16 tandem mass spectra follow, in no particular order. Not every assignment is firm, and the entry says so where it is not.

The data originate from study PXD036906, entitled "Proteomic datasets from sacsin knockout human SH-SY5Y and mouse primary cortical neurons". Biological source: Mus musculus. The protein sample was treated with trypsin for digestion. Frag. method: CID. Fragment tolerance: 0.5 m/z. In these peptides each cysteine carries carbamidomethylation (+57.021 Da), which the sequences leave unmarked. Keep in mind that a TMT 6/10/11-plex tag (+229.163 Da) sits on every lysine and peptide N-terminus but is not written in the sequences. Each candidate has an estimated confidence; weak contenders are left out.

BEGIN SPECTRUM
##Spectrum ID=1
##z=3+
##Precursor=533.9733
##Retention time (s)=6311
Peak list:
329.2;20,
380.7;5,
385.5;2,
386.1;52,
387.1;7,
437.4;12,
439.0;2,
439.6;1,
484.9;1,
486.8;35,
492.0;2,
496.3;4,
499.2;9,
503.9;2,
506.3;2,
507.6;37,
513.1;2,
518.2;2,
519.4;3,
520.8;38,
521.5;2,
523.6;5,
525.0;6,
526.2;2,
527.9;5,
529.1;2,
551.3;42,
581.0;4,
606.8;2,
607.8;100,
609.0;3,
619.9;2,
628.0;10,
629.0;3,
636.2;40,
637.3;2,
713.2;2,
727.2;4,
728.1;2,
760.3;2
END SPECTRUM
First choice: SPAFQLVELGPGR [98%]
Modified residues: only the fixed ones | Error: -0.2 ppm | Cleavages seen: 5 of 12 | Protein match: Protein arginine methyltransferase NDUFAF7, mitochondrial (Ndufaf7, Q9CWG8) | Residues the ladder does not order: S1-L6, P11-R13
Fragment matches: y3 (329.2) | y4 (386.1) | y4 13C (387.1) | b6++ (437.4) | b7++ (486.8) | y5 (499.2) | b8++ (551.3) | b9++ (607.8) | b10++ (636.2)

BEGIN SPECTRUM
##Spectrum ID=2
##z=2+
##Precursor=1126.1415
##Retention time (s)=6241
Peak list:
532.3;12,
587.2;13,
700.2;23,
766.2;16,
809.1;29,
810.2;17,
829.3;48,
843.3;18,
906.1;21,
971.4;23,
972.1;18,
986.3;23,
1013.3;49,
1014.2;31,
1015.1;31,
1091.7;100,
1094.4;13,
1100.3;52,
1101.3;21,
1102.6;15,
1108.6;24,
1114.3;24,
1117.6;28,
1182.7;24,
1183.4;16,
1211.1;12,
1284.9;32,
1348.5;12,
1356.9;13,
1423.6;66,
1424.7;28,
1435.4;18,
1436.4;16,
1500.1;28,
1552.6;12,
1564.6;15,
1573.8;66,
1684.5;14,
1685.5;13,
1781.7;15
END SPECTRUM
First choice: LQGPFSFELAAESIGVK [60%]; KVQTESSTGSVGSNRVR as its M+1 isotope [10%]; none of these [30%]
Another sequence also explains some of the peaks.
Fragment matches under the best match: y3 (532.3)

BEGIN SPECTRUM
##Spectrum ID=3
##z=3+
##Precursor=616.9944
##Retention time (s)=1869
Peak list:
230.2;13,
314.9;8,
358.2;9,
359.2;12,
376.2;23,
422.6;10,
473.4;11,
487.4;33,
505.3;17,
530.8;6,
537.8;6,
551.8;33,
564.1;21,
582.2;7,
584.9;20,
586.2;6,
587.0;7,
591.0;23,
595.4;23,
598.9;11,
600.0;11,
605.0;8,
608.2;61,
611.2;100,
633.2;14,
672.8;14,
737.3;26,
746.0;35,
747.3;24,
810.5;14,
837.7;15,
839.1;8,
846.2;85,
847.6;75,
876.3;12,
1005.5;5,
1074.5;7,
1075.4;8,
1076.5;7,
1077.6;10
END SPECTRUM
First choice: ELRSEEENQEK [99%]
Modified residues: only the fixed ones | Error: -0.9 ppm | Cleavages seen: 8 of 10 | Protein match: Serine/threonine-protein kinase BRSK1 (Brsk1, Q5RJI5) | Residues the ladder does not order: L2-R3, S4-E5
Fragment matches: b3++ (314.9) | y1-H2O or b4++ (358.2) | b1 (359.2) | y1 (376.2) | b5++ (422.6) | b6++ (487.4) | y2 (505.3) | b7++ (551.8) | b8-H2O++ (600.0) | y3 (633.2) | b9++ (672.8) | y10++ (746.0) | y4 (747.3) | y5 (876.3) | y6 (1005.5)

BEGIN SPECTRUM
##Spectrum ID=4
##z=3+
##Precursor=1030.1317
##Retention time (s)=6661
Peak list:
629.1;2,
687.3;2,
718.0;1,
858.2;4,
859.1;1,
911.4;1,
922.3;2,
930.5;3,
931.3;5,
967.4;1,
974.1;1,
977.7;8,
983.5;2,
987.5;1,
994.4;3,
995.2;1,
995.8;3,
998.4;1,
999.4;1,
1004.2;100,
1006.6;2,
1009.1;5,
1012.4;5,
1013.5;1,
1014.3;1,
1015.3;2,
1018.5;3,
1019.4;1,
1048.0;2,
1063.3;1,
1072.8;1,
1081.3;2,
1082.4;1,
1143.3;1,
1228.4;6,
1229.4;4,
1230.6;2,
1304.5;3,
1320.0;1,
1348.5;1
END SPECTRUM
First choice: TNICYLSFPDSNSGCLGDTQFCFR [90%]
Modified residues: only the fixed ones | Error: +0.2 ppm | Cleavages seen: 6 of 23 | Protein match: Protein DENND6A (Dennd6a, Q8BH65) | Residues the ladder does not order: T1-L6, P9-D18, T19-Q20, C22-R24
Fragment matches: y6 (858.2) | y6 13C (859.1) | b6 (994.4) | y17++ (1004.2) | y8-H2O (1012.4) | y8-H2O 13C (1013.5) | b8 (1228.4) | b8 13C (1229.4) | b20++ (1230.6) | b21++ (1304.5)

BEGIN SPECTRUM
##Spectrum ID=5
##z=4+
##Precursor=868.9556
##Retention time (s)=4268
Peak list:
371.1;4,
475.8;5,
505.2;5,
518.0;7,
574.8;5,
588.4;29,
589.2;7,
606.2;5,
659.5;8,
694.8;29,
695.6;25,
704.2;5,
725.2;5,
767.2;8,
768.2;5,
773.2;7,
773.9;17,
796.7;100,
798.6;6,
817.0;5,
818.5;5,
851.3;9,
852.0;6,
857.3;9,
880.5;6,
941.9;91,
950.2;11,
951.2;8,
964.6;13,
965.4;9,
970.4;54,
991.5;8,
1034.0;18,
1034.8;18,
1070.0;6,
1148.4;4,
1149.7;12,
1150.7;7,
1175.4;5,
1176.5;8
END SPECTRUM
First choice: AQQPAPLVISTAQGPAPAPSGEPQPFTSQASGR [90%]
Modified residues: only the fixed ones | Error: -0.5 ppm | Cleavages seen: 9 of 32 | Protein match: AP-4 complex accessory subunit RUSC2 (Rusc2, Q80U22) | Residues the ladder does not order: A1-A5, P6-A12, P15-A16, P17-A18, P19-E22, P23-Q24, P25-S28, Q29-R33
Fragment matches: y5 (518.0) | y11++ (588.4) | b5 (725.2) | y15++ (773.2) | b14++ (796.7) | y17++ (857.3) | b16++ (880.5) | y19++ (941.9) | y9 (950.2) | y9 13C (951.2) | b18++ (964.6) | y20++ (970.4) | y21++ (1034.0) | b22++ (1149.7) | y11 (1175.4)

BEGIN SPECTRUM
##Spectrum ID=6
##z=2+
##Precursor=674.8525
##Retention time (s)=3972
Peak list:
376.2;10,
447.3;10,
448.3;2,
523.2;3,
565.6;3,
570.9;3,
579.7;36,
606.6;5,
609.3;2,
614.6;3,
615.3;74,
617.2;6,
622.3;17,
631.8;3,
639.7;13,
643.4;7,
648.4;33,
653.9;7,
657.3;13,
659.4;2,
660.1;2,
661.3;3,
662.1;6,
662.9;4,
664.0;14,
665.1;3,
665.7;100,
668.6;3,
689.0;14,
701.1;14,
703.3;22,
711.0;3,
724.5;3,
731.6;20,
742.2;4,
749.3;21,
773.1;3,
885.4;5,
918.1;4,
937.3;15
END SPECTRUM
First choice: MSSLPADNLAT [60%]; none of these [40%]
Fragment matches: b4 (648.4) | precursor-H2O++ (665.7) | y7 (701.1)

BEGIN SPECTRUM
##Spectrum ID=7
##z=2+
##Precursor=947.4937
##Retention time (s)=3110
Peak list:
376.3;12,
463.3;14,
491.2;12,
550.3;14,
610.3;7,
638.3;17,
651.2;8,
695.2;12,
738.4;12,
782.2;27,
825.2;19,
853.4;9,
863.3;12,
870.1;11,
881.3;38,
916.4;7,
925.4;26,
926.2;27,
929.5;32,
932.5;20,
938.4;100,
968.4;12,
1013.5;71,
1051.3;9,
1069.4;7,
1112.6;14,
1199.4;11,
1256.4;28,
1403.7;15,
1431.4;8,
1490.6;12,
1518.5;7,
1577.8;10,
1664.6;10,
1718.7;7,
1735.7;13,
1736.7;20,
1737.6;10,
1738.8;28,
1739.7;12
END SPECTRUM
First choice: SSSFGSVSTSSTSSK [99%]
Modified residues: only the fixed ones | Error: -0.2 ppm | Cleavages seen: 14 of 14 | Protein match: Sorting nexin-16 (Snx16, Q8C080) | Residues the ladder does not order: none
Fragment matches: y1 (376.3) | y2 or a3 (463.3) | b3 (491.2) | y3 (550.3) | a4 (610.3) | b4 (638.3) | y4 (651.2) | b5 (695.2) | y5 (738.4) | b6 (782.2) | y6 (825.2) | a7 (853.4) | b7-H2O (863.3) | b7 (881.3) | y7 (926.2) | precursor-H2O++ (938.4) | b8 (968.4) | y8 (1013.5) | b9-H2O (1051.3) | b9 (1069.4) | y9 (1112.6) | y10 (1199.4) | y11 (1256.4) | y12 (1403.7) | b13 (1431.4) | y13 (1490.6) | b14 (1518.5) | y14 (1577.8)

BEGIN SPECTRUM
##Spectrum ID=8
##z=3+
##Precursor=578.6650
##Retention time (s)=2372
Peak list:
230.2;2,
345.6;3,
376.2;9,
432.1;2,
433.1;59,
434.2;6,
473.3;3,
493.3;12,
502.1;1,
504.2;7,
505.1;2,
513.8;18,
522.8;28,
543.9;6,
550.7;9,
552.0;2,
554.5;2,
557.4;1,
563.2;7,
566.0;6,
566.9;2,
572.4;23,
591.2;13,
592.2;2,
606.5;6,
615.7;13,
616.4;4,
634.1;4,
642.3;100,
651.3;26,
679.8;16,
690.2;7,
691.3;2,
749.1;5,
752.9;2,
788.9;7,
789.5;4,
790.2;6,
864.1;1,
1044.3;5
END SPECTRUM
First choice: TGVNENTVVSAGK [99%]
Modified residues: only the fixed ones | Error: +0.4 ppm | Cleavages seen: 6 of 12 | Protein match: EH domain-binding protein 1 (Ehbp1, Q69ZW3) | Residues the ladder does not order: T1-T7
Fragment matches: y5++ (345.6) | y1 (376.2) | y2 (433.1) | y2 13C (434.2) | b7++ (473.3) | y3 (504.2) | y3 13C (505.1) | b8-H2O++ (513.8) | b8++ (522.8) | b9-H2O++ (563.2) | b9++ (572.4) | y4 (591.2) | y4 13C (592.2) | b11-H2O++ (642.3) | b11++ (651.3) | b12++ (679.8) | y5 (690.2) | y5 13C (691.3) | b8 (1044.3)

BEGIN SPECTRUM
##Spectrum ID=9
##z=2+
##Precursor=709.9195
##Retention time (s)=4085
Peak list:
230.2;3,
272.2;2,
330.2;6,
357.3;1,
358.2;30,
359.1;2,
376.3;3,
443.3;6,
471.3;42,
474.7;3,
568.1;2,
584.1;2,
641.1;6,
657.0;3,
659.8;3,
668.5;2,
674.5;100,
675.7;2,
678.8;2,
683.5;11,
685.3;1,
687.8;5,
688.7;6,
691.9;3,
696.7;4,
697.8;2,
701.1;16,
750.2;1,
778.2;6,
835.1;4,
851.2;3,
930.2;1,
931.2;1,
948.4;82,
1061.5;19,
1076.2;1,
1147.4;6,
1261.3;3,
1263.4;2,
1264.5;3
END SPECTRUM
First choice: QLPPLGPTNPR [99%]
Modified residues: only the fixed ones | Error: +0.0 ppm | Cleavages seen: 6 of 10 | Protein match: Ras/Rap GTPase-activating protein SynGAP (Syngap1, F6SEU4) | Residues the ladder does not order: P4-L5, P7-N9, P10-R11
Fragment matches: a1 (330.2) | b1 (358.2) | b1 13C (359.1) | a2 (443.3) | b2 (471.3) | y9++ (474.7) | b3 (568.1) | y5 (584.1) | y6 (641.1) | b5 (778.2) | y8 (851.2) | y9 (948.4) | y10 (1061.5) | b9 (1147.4)

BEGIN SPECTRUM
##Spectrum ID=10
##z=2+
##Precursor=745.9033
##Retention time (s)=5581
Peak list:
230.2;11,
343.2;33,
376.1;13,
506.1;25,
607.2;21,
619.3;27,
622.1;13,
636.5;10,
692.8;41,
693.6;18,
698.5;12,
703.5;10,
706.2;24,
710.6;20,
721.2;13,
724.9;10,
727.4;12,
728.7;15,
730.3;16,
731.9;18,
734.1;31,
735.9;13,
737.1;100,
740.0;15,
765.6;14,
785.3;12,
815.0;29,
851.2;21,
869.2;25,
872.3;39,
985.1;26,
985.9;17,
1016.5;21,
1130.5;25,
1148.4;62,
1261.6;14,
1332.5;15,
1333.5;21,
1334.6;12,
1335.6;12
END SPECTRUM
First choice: LYLSYFNWR [99%]
Modified residues: only the fixed ones | Error: -0.0 ppm | Cleavages seen: 7 of 8 | Protein match: 4-galactosyl-N-acetylglucosaminide 3-alpha-L-fucosyltransferase 9 (Fut9, O88819) | Residues the ladder does not order: W8-R9
Fragment matches: b1 (343.2) | b2 (506.1) | b3 (619.3) | y4 (622.1) | b4 (706.2) | precursor-H2O++ (737.1) | y5 (785.3) | b5-H2O (851.2) | b5 (869.2) | y6 (872.3) | y7 (985.1) | b6 (1016.5) | b7 (1130.5) | y8 (1148.4)

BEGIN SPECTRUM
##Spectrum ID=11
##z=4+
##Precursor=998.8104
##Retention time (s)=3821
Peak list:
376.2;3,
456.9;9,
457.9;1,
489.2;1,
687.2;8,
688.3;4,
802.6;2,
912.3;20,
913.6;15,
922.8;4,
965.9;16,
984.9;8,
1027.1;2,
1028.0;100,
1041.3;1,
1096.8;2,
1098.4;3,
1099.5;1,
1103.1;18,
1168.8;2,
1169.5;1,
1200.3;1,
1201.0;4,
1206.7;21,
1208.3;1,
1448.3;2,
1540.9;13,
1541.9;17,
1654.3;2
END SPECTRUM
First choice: KKPQSAVYSTGSSGILLCEAEGEPQPTIK [90%]
Modified residues: only the fixed ones | Error: +0.3 ppm | Cleavages seen: 7 of 28 | Protein match: Neural cell adhesion molecule L1-like protein (Chl1, P70232) | Residues the ladder does not order: K1-Q4, S5-L17, C18-E21, G22-E23, P24-Q25, P26-T27
Fragment matches: y1 (376.2) | y6++ (456.9) | y2 (489.2) | y4 (687.2) | y4 13C (688.3) | b17+++ (802.6) | y6 (912.3) | b21+++ (965.9) | b23+++ (1028.0) | y8 (1098.4) | y8 13C (1099.5) | b4 (1169.5) | b21++ (1448.3) | b23++ (1540.9)

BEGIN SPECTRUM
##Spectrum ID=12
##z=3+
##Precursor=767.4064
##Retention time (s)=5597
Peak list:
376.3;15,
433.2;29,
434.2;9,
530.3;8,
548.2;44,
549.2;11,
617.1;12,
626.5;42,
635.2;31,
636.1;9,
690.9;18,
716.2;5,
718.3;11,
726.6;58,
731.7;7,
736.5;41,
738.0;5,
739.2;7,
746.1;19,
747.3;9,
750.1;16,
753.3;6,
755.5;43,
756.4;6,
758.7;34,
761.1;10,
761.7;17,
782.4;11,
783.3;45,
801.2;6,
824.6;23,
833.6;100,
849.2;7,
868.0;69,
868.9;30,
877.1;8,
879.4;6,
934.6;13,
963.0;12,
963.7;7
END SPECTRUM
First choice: YLCLMGANVEALTSDGK [90%]
Modified residues: only the fixed ones | Error: +0.7 ppm | Cleavages seen: 8 of 16 | Protein match: Death-associated protein kinase 1 (Dapk1, Q80YE7) | Residues the ladder does not order: Y1-V9
Fragment matches: y1 (376.3) | y2 (433.2) | y2 13C (434.2) | y3-H2O (530.3) | y3 (548.2) | y3 13C (549.2) | y4-H2O or b9-H2O++ (617.1) | b9++ (626.5) | y4 (635.2) | y4 13C (636.1) | b10++ (690.9) | y5-H2O (718.3) | b11++ (726.6) | y5 (736.5) | b12++ (783.3) | b13-H2O++ (824.6) | b13++ (833.6) | y6 (849.2) | b14-H2O++ (868.0) | b14++ (877.1) | b15++ (934.6) | b16++ (963.0)

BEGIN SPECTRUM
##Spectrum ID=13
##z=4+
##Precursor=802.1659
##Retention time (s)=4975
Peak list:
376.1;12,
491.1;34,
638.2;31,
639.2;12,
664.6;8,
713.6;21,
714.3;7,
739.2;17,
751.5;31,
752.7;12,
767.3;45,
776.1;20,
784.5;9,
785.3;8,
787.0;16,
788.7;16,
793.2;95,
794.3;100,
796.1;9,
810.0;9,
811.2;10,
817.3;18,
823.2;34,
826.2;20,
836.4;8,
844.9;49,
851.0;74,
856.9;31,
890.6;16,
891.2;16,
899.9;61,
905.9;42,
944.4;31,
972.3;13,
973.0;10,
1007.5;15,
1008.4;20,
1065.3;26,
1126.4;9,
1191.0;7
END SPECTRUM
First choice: IPPDCTTELNHHAYLFLQSTFDK [90%]
Modified residues: only the fixed ones | Error: +0.8 ppm | Cleavages seen: 8 of 22 | Protein match: Mitochondrial Rho GTPase 1 (Rhot1, Q8BG51) | Residues the ladder does not order: I1-P3, D4-F16
Fragment matches: y1 (376.1) | y2 (491.1) | y3 (638.2) | y3 13C (639.2) | b15+++ or y9++ (664.6) | b16+++ (713.6) | y4 (739.2) | b17+++ (751.5) | b18+++ or b5-H2O (794.3) | b12++ or b19+++ (823.2) | y5 (826.2) | b20+++ (856.9) | y20+++ (890.6) | b21+++ (905.9) | b22+++ (944.4) | b17++ (1126.4) | b18++ (1191.0)

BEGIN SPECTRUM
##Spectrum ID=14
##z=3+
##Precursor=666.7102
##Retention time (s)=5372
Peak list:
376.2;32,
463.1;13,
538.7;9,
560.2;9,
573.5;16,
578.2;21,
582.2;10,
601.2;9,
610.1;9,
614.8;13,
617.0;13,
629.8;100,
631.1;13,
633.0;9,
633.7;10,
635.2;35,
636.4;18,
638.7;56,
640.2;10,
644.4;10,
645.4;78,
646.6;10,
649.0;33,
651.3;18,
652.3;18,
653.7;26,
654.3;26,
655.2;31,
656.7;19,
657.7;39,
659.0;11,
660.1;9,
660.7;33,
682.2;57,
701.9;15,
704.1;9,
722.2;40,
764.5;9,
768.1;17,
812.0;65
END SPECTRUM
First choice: LTYLLQDSLSGDSK [90%]
Modified residues: only the fixed ones | Error: +0.1 ppm | Cleavages seen: 7 of 13 | Protein match: Kinesin-like protein KIFC3 (Kifc3, O35231) | Residues the ladder does not order: L1-D7
Fragment matches: y1 (376.2) | y2 (463.1) | b7++ (538.7) | y3-H2O (560.2) | y3 (578.2) | b8++ (582.2) | b9-H2O++ (629.8) | y4 (635.2) | y4 13C (636.4) | b9++ (638.7) | precursor-H2O+++ (660.7) | b10++ (682.2) | b11-H2O++ (701.9) | y5 (722.2) | b13++ (812.0)

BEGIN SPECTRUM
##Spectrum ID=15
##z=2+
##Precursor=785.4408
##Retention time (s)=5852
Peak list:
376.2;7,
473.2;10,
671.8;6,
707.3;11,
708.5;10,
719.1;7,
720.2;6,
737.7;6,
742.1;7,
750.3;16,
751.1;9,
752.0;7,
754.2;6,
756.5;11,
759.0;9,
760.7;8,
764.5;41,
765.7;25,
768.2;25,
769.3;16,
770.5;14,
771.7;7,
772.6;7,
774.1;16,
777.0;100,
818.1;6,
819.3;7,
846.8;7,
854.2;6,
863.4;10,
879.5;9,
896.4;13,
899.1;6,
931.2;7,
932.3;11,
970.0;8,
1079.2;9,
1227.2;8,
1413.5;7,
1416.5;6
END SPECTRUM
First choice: NGFGNVLFFGLR [90%]
Modified residues: only the fixed ones | Error: +0.3 ppm | Cleavages seen: 0 of 11 | Protein match: Mitochondrial nicotinamide adenine dinucleotide transporter SLC25A51 (Slc25a51, Q5HZI9) | Residues the ladder does not order: N1-R12
Fragment matches: none

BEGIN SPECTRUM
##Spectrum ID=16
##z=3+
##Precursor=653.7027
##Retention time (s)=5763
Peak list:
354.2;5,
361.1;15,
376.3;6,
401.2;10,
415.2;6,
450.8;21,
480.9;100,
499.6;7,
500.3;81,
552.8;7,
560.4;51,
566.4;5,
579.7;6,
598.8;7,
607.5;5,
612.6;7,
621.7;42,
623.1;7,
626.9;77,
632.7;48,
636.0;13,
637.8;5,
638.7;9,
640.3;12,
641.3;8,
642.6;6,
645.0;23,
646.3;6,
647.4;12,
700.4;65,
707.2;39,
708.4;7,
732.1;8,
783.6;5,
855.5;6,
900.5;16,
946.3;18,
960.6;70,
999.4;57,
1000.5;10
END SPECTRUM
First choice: ELNGGEAVPGVFPSK [90%]
Modified residues: only the fixed ones | Error: -0.8 ppm | Cleavages seen: 5 of 14 | Protein match: RNA polymerase II subunit A C-terminal domain phosphatase (Ctdp1, Q7TSG2) | Residues the ladder does not order: E1-A7, P9-V11, P13-S14
Fragment matches: y4++ (354.2) | y1 (376.3) | b7++ (450.8) | y7++ (480.9) | b8++ (500.3) | y3 (560.4) | b11++ (626.9) | b5 or b12++ (700.4) | b14-H2O++ (783.6) | b7 (900.5) | y7 (960.6)